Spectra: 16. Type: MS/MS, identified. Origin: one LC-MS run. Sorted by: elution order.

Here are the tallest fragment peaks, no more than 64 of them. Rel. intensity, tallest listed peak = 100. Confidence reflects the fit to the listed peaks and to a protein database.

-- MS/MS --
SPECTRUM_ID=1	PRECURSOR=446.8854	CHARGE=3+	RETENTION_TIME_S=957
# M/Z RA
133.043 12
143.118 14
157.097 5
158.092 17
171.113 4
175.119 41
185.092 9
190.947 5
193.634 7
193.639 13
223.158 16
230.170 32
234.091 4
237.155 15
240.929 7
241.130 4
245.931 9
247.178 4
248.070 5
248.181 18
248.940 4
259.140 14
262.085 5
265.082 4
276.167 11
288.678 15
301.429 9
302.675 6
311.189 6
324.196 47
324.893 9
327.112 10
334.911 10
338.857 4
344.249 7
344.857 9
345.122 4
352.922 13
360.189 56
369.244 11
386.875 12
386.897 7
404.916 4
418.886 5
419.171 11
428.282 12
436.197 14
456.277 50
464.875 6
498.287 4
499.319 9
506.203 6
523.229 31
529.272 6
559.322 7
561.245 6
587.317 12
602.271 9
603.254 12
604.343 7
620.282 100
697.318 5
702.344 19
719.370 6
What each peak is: imm C(cam) (133.043), int. PS-CO (157.097), y1-NH3 (158.092), y1 (175.119), int. PS (185.092), b1^2 (193.639), intact tag (230.170), int. C(cam)T-CO (234.091), b2^2 (237.155), int. SC(cam) (248.070), y2-NH3 (259.140), int. C(cam)T (262.085), y2 (276.167), b3^2 (302.675), int. PSC(cam)-H2O (327.112), int. PSC(cam) (345.122), b4^2 (360.189), y3-NH3 (419.171), y3 (436.197), b2-NH3 (456.277), y4-NH3 (506.203), y4 (523.229), b3-NH3 (587.317), y5-H2O (602.271), y5-NH3 (603.254), b3 (604.343), y5 (620.282), b4-NH3 (702.344), b4 (719.370)
Rank 1: (tmt)-RSMDPSC(cam)TR
Est. probability: 99%
Alternative assignments: none in contention

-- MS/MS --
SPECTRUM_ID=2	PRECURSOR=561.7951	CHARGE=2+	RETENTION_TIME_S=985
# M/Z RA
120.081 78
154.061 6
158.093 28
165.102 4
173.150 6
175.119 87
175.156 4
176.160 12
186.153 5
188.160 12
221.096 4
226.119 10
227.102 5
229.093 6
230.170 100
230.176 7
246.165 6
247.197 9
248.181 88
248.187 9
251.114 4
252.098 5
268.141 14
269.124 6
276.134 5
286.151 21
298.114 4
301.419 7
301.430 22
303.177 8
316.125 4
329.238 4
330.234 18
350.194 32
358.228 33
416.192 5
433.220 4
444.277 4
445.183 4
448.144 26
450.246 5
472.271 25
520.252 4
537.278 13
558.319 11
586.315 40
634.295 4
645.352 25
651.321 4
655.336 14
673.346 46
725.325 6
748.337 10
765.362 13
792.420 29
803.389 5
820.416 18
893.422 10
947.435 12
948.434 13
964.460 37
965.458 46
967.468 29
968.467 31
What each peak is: imm F (120.081), y1-NH3 (158.093), y1 (175.119), int. NN (229.093), intact tag (230.170), int. FQ (276.134), y2-NH3 (286.151), int. NNS-H2O (298.114), y2 (303.177), int. NNS (316.125), a1 (330.234), b1 (358.228), y3-NH3 (433.220), a2 (444.277), y3 (450.246), b2 (472.271), y4-NH3 (520.252), y4 (537.278), a3 (558.319), b3 (586.315), y5-NH3 (634.295), a4 (645.352), y5 (651.321), b4-H2O (655.336), b4 (673.346), y6-NH3 (748.337), y6 (765.362), a5 (792.420), b5-NH3 (803.389), b5 (820.416)
Rank 1: (tmt)-QNNSFQR
Est. probability: 99%
Alternative assignments: none in contention

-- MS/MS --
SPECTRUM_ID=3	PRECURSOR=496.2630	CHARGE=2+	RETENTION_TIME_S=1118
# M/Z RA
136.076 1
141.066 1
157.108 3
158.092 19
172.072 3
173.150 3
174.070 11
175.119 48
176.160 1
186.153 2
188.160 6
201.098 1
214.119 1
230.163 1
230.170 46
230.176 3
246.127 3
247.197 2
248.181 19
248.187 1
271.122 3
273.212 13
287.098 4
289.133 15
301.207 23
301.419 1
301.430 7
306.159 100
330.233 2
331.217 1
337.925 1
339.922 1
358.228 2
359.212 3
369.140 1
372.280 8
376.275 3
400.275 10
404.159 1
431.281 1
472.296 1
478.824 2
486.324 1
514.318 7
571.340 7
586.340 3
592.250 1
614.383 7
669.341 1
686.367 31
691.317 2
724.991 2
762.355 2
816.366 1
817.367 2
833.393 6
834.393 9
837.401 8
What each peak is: y1-H2O (157.108), y1-NH3 (158.092), int. NG (172.072), y1 (175.119), int. VN (214.119), intact tag (230.170), a1 (273.212), int. NGD (287.098), y2-NH3 (289.133), b1 (301.207), y2 (306.159), a2 (372.280), b2 (400.275), y3-NH3 (404.159), a3 (486.324), b3 (514.318), b4 (571.340), y5 (592.250), b5-NH3 (669.341), b5 (686.367), y6 (691.317)
Rank 1: (tmt)-AVNGDMR
Est. probability: 99%
Alternative assignments: none in contention

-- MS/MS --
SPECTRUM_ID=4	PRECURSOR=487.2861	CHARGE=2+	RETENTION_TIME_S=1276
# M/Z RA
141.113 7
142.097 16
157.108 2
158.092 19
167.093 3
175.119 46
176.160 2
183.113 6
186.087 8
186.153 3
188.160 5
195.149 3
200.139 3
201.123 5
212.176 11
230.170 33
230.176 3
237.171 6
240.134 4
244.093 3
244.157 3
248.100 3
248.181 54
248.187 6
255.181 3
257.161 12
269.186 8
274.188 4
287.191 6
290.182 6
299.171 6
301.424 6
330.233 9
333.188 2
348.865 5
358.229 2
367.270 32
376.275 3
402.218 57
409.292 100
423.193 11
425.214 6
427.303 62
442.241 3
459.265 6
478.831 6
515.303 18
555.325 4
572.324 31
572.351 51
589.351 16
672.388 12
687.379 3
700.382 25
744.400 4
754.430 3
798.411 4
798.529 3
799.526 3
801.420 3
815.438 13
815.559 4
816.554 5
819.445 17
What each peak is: y1-H2O (157.108), y1-NH3 (158.092), y1 (175.119), intact tag (230.170), y2-NH3 (257.161), y2 (274.188), b1 (287.191), int. IGQ (299.171), b2 (402.218), y4-NH3 (442.241), y4 (459.265), b3 (515.303), y5-NH3 (555.325), b4 (572.324), y5 (572.351), a5 (672.388), y6 (687.379), b5 (700.382)
Rank 1: (tmt)-GDIGQVR
Est. probability: 95%
Alternative assignments: none in contention

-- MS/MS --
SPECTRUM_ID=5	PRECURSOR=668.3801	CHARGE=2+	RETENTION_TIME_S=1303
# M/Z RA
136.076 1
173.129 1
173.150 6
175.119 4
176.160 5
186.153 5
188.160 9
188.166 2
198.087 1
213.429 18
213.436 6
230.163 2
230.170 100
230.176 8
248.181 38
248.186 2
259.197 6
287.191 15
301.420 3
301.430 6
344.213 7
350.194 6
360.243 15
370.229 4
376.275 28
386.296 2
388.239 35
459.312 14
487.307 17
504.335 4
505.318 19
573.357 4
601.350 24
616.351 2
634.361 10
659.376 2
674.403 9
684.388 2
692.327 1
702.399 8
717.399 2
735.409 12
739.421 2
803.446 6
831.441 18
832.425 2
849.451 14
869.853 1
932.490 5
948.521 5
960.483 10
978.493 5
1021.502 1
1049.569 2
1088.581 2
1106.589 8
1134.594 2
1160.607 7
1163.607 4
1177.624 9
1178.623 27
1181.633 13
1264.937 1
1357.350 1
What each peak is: intact tag (230.170), a1 (259.197), b1 (287.191), a2 (360.243), b2-H2O (370.229), y1 (376.275), b2 (388.239), a3 (459.312), b3 (487.307), y2 (505.318), a4 (573.357), b4 (601.350), y3-H2O (616.351), y3 (634.361), precursor-H2O^2 (659.376), a5 (674.403), b5-H2O (684.388), b5 (702.399), y4-H2O (717.399), y4 (735.409), a6 (803.446), b6 (831.441), y5-NH3 (832.425), y5 (849.451), a7 (932.490), y6 (948.521), b7 (960.483), y7 (1049.569)
Rank 1: (tmt)-GTVNTEEK(tmt)
Est. probability: 99%
Alternative assignments: none in contention

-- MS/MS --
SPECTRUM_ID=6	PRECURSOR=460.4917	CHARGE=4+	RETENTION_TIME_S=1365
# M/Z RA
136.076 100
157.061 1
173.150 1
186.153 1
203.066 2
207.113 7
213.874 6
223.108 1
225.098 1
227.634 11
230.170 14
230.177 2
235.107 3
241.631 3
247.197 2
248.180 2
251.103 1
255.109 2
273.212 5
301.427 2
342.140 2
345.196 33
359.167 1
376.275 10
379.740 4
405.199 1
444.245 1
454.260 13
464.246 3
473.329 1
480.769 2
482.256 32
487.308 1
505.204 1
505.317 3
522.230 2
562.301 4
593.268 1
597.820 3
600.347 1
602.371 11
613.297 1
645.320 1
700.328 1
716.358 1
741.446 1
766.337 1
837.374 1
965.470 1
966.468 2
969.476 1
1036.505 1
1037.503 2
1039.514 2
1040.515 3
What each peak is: imm Y (136.076), int. SD (203.066), int. YA-CO (207.113), int. YS-CO (223.108), intact tag (230.170), int. YA (235.107), b2^2 (241.631), int. YS (251.103), b1 (345.196), int. SDR (359.167), y1 (376.275), y4^2 (379.740), a2 (454.260), b2-H2O (464.246), y6^2 (480.769), b2 (482.256), y2-H2O (487.308), y2 (505.317), int. YSDR (522.230), y7^2 (562.301), y8^2 (597.820), y3 (602.371), b3 (645.320), b4 (716.358), y4-NH3 (741.446)
Rank 1: (tmt)-DHYAYSDRPEK(tmt)
Est. probability: 99%
Alternative assignments: none in contention

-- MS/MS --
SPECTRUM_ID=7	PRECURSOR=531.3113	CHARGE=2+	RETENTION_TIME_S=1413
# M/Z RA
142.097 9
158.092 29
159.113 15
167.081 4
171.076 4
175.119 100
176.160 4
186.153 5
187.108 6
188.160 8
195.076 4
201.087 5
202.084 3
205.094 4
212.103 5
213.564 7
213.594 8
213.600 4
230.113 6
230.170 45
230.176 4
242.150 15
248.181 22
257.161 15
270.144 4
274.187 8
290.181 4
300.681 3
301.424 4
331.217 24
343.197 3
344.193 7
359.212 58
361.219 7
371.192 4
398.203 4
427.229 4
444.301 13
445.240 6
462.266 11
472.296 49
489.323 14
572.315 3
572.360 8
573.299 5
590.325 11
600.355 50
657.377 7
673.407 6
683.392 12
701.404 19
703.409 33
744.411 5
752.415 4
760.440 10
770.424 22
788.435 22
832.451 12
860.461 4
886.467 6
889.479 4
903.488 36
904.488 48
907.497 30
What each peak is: y1-NH3 (158.092), int. SV-CO (159.113), y1 (175.119), int. SV (187.108), int. QT-H2O (212.103), int. QT (230.113), intact tag (230.170), int. IQ (242.150), y2-NH3 (257.161), y2 (274.187), a1 (331.217), int. IQT (343.197), y3-NH3 (344.193), b1 (359.212), y3 (361.219), a2 (444.301), y4-NH3 (445.240), y4 (462.266), b2 (472.296), y5-H2O (572.315), a3 (572.360), y5-NH3 (573.299), y5 (590.325), b3 (600.355), a4 (673.407), b4-H2O (683.392), b4 (701.404), y6 (703.409), a5 (760.440), b5-H2O (770.424), b5 (788.435)
Rank 1: (tmt)-EIQTSVR
Est. probability: 99%
Alternative assignments: none in contention

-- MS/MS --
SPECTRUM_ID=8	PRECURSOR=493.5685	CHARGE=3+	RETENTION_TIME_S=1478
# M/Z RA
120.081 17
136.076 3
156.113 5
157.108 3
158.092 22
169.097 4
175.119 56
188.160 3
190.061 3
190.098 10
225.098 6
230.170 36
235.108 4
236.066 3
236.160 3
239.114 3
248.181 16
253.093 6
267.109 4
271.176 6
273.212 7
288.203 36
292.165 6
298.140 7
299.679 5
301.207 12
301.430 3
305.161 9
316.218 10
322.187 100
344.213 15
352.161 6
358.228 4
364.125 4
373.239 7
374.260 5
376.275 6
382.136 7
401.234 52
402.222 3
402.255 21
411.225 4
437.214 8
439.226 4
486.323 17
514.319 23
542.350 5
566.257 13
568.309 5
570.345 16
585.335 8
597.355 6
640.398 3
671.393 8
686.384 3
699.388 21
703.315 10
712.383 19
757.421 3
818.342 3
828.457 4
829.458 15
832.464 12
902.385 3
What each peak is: imm F (120.081), y1-H2O (157.108), y1-NH3 (158.092), y1 (175.119), int. DH-CO (225.098), intact tag (230.170), int. HE-CO (239.114), int. DH (253.093), int. HE (267.109), y2-NH3 (305.161), a1 (316.218), y2 (322.187), b1 (344.213), y5^2 (352.161), int. DHE-H2O (364.125), a2 (373.239), int. DHE (382.136), b2 (401.234), y3 (437.214), a3 (486.323), b3 (514.319), y4 (566.257), b4-CH4SO (597.355), y5 (703.315), b5-CH4SO (712.383), y6 (818.342)
Rank 1: (tmt)-NGLM(ox)DHEDFR
Est. probability: 99%
Alternative assignments: none in contention
Probably mixed in: (tmt)-ATPAELR/2 at m/z 493.80, with y2 (288.203), b2 (402.255), b4 (570.345), y5 (585.335), y6 (686.384), b5 (699.388)

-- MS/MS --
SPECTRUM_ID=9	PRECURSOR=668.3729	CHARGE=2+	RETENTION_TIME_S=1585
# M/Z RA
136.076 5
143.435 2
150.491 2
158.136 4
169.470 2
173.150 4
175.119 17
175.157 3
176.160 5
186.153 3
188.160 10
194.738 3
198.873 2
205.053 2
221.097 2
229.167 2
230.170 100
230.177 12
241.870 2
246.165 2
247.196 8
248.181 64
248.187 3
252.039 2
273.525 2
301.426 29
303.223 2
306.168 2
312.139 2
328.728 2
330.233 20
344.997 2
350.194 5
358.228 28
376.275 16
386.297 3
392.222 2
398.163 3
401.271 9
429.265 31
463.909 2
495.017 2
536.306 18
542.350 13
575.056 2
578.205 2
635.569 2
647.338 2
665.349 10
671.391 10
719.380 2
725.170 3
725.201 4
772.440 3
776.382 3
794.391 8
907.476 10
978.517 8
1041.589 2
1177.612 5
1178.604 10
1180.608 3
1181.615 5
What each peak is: intact tag (230.170), a1 (330.233), b1 (358.228), y1 (376.275), a2 (401.271), b2 (429.265), y2 (536.306), b3 (542.350), y3-H2O (647.338), y3 (665.349), b4 (671.391), y4-H2O (776.382), y4 (794.391), y5 (907.476), y6 (978.517)
Rank 1: (tmt)-QAIEEC(cam)K(tmt)
Est. probability: 99%
Alternative assignments: none in contention

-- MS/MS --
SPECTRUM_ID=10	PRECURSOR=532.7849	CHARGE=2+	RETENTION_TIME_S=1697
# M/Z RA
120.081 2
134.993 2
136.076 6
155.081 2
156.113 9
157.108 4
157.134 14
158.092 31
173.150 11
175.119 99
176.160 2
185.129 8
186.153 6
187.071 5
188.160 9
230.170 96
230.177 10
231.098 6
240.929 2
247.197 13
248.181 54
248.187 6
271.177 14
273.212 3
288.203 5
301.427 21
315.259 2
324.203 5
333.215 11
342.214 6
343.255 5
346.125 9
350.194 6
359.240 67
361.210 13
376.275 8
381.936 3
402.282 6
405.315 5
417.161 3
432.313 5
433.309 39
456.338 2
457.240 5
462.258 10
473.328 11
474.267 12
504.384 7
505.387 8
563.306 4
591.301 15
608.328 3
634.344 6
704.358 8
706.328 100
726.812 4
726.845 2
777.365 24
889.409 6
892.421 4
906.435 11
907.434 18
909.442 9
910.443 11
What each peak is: y1-H2O (157.108), int. AL-CO (157.134), y1-NH3 (158.092), y1 (175.119), int. AL (185.129), int. DA (187.071), intact tag (230.170), int. TE (231.098), y2-NH3 (271.177), y2 (288.203), a1 (333.215), y3-NH3 (342.214), int. TED (346.125), y3 (359.240), b1 (361.210), int. TEDA (417.161), y4-NH3 (457.240), b2 (462.258), y4 (474.267), a3 (563.306), b3 (591.301), y6 (704.358), b4 (706.328), b5 (777.365)
Rank 1: (tmt)-MTEDALR
Est. probability: 99%
Alternative assignments: none in contention

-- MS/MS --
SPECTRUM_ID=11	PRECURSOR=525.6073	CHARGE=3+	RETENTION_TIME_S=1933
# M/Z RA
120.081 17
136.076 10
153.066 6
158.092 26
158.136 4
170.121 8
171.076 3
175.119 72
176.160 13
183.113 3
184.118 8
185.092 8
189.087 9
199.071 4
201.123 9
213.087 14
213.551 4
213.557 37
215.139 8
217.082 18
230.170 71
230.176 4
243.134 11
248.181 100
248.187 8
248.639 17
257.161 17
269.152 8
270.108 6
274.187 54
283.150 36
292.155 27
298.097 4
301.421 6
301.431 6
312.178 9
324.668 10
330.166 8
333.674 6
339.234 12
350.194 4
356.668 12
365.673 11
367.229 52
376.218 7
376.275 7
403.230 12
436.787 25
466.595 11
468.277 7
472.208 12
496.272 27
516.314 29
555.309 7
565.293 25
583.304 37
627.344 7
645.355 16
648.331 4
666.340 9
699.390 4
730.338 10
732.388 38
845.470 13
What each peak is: y1-NH3 (158.092), y1 (175.119), int. IS-H2O (183.113), b1^2 (184.118), int. ES-CO (189.087), int. ES-H2O (199.071), int. IS (201.123), int. EL-CO (215.139), int. ES (217.082), intact tag (230.170), int. EL (243.134), b2^2 (248.639), y2-NH3 (257.161), y2 (274.187), b3-H2O^2 (283.150), b3^2 (292.155), int. ISE (330.166), a1 (339.234), b4-H2O^2 (356.668), b4^2 (365.673), b1 (367.229), y3 (403.230), a2 (468.277), b2 (496.272), y4 (516.314), a3 (555.309), b3-H2O (565.293), b3 (583.304), y5-H2O (627.344), y5 (645.355), b4-CH4SO (666.340), b4 (730.338), y6 (732.388), y7 (845.470)
Rank 1: (tmt)-HESM(ox)ISELEVR
Est. probability: 99%
Alternative assignments: none in contention

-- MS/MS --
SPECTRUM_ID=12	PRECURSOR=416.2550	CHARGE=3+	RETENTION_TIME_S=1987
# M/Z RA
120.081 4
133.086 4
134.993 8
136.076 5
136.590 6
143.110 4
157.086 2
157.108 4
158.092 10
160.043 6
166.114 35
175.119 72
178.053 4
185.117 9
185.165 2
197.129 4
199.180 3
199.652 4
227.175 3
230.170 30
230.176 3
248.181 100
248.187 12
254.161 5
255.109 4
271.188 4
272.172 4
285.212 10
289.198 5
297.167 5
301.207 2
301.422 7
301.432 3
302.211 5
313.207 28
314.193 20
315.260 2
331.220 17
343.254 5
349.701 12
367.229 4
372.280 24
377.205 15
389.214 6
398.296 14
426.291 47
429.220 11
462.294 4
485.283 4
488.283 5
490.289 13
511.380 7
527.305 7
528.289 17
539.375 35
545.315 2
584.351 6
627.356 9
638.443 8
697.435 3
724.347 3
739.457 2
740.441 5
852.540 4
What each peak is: y1-H2O (157.108), y1-NH3 (158.092), y2^2 (166.114), y1 (175.119), intact tag (230.170), y2-H2O (313.207), y2-NH3 (314.193), y2 (331.220), b1 (377.205), b2-CH4SO (426.291), y3-NH3 (429.220), a2 (462.294), b2 (490.289), y4-H2O (527.305), y4-NH3 (528.289), b3-CH4SO (539.375), y4 (545.315), y5-NH3 (627.356), b4-CH4SO (638.443), y6-H2O (739.457), y6-NH3 (740.441), y7-H2O (852.540)
Rank 1: (tmt)-M(ox)ILVVDRR
Est. probability: 99%
Alternative assignments: none in contention

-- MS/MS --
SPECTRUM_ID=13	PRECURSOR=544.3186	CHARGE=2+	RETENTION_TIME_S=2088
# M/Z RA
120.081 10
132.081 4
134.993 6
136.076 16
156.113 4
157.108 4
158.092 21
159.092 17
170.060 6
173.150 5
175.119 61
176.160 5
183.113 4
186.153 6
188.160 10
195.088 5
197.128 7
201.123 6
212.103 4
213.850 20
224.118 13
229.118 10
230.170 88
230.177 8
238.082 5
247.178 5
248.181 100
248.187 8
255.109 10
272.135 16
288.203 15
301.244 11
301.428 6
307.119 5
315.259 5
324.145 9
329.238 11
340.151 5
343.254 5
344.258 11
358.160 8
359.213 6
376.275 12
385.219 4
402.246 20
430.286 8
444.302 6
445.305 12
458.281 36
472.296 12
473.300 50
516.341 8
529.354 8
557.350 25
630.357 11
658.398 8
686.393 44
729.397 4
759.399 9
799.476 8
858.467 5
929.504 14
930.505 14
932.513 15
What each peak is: y1-H2O (157.108), y1-NH3 (158.092), y1 (175.119), intact tag (230.170), y2-NH3 (272.135), a1 (301.244), b1 (329.238), int. EVE-H2O (340.151), int. EVE (358.160), y3-NH3 (385.219), y3 (402.246), a2 (430.286), b2 (458.281), a3 (529.354), b3 (557.350), y5 (630.357), a4 (658.398), b4 (686.393), y6 (759.399), b5 (799.476)
Rank 1: (tmt)-VEVEINR
Est. probability: 99%
Alternative assignments: none in contention

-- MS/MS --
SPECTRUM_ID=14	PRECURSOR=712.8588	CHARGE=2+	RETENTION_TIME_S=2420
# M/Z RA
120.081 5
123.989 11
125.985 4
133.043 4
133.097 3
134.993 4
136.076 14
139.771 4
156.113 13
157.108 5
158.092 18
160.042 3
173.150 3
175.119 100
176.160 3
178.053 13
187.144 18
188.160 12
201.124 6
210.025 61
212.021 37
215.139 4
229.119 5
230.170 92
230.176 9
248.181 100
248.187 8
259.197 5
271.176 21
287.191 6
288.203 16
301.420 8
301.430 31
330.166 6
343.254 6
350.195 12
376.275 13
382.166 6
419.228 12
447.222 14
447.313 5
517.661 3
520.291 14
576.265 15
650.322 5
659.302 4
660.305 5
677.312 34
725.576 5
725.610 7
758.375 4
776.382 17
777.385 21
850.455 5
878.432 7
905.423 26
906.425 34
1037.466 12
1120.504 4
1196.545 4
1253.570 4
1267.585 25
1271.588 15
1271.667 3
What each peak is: imm C(cam) (133.043), y1-H2O (157.108), y1-NH3 (158.092), y1 (175.119), intact tag (230.170), a1 (259.197), y2-NH3 (271.176), b1 (287.191), y2 (288.203), int. ETV (330.166), a2 (419.228), b2 (447.222), y4 (520.291), b3 (576.265), b4-H2O (659.302), b4 (677.312), b5-H2O (758.375), b5 (776.382), b6 (905.423), y9-H2O (1120.504)
Rank 1: (tmt)-GC(cam)ETVEMTLR
Est. probability: 99%
Alternative assignments: none in contention

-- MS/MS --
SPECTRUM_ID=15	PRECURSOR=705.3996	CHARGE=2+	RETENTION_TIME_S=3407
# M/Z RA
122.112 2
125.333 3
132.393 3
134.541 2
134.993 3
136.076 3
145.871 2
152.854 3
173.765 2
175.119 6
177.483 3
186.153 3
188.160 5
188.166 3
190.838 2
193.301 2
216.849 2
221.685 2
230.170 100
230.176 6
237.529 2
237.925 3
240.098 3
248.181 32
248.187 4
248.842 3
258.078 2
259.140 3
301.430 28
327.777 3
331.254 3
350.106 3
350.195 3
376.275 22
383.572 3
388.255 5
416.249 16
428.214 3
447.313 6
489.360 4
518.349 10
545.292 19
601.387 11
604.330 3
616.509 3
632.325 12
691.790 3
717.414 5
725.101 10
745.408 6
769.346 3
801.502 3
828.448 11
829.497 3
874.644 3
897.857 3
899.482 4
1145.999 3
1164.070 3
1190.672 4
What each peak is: intact tag (230.170), y1 (376.275), a1 (388.255), b1 (416.249), y2 (447.313), y3 (518.349), b2 (545.292), y4-CH4SO (601.387), a3 (604.330), b3 (632.325), a4 (717.414), b4 (745.408), y6-CH4SO (801.502), b5-CH4SO (828.448), b6-CH4SO (899.482)
Rank 1: (tmt)-WESLM(ox)AAK(tmt)
Est. probability: 99%
Alternative assignments: none in contention

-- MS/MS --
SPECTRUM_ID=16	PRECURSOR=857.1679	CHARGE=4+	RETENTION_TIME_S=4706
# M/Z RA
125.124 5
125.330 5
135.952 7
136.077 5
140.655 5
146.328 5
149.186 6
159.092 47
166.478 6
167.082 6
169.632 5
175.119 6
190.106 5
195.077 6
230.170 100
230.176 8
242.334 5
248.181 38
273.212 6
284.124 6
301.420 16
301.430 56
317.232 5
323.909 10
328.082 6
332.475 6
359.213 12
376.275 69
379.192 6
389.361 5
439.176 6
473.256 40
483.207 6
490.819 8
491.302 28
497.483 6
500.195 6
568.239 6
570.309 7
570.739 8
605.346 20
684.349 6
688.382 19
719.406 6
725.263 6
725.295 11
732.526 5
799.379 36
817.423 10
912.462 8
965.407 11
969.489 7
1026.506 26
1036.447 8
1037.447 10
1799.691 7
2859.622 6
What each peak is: imm W (159.092), intact tag (230.170), int. PAD (284.124), b1 (359.213), y1 (376.275), b2 (473.256), y2 (491.302), b3 (570.309), y3 (605.346), b4 (684.349), y4-CH4SO (688.382), b5 (799.379), y5-CH4SO (817.423), b6 (912.462), b7 (969.489), b8 (1026.506)
Rank 1: (tmt)-ENPNDLGGWAAHGDRESPADLLEM(ox)NDK(tmt)
Est. probability: 90%
Alternative assignments: none in contention

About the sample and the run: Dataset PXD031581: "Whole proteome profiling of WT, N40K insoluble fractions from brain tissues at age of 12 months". The material is from Mus musculus. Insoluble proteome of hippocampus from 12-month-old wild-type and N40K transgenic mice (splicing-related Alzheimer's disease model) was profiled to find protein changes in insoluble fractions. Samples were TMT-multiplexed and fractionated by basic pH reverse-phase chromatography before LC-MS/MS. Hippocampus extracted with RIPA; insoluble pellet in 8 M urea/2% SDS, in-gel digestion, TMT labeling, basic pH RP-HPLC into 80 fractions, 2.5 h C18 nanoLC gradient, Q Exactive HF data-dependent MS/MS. The sample: run type: fraction series; material: hippocampus; time: 12 months of age; extract: RIPA-insoluble fraction (8 M urea, 2% SDS); tmt mix: wild type and N40K transgenic; fraction: 29. The sample was digested using trypsin. Instrument = Q Exactive HF; fragmentation = HCD.